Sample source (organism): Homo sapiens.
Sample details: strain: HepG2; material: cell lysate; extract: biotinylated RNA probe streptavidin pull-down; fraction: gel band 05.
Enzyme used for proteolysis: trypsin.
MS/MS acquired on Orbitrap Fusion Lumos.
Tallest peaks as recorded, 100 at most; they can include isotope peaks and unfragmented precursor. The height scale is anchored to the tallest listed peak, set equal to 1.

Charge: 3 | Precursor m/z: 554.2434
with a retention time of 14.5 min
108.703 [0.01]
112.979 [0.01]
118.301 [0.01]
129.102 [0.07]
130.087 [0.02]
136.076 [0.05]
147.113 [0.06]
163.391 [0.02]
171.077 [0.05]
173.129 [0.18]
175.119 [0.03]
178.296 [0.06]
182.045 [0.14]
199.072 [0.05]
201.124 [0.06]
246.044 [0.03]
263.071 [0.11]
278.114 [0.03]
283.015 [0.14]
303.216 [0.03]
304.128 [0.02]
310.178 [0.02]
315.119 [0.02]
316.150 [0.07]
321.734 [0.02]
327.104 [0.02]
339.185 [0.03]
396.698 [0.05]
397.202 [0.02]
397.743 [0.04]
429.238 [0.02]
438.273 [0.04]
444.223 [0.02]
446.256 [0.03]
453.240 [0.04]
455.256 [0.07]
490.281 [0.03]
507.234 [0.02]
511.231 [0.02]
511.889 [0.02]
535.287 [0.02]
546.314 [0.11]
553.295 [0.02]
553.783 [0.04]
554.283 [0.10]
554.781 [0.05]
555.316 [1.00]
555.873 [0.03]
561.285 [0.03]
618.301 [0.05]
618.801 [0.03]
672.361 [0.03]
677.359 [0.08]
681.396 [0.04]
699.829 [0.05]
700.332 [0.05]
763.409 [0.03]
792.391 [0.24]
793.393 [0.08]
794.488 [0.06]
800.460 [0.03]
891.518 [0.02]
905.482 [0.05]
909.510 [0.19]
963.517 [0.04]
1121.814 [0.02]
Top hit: DM[+15.9949]YNDTLN[+0.9840]GSTEKR
Certainty: firm
Modified residues: oxidation on M2 and deamidation on N8
Formula: C66H105N19O29S
Mass error: +2.2 ppm
Matched intensity: 25%
Backbone bonds with an ion: 8 of 13
Protein: KH domain-containing RNA-binding protein QKI (QKI, Q96PU8)
Protein positions: 55-68
Protein's organism: Homo sapiens
Neutral mass: 1659.708 Da
Residues whose order the peaks leave open: D1-M2, D5-T6, G9-E12
Matched peaks:
immonium Y	136.076
y1	175.119
b2-CH4SO	199.072
b2	263.071
y2	303.216
y6^2	339.185
y7^2	396.698
y7^2 13C	397.202
y8^2	453.240
y10^2	561.285
y11^2	618.301
y11^2 13C	618.801
y6	677.359
y12^2	699.829
y12^2 13C	700.332
y7	792.391
y7 13C	793.393
y8	905.482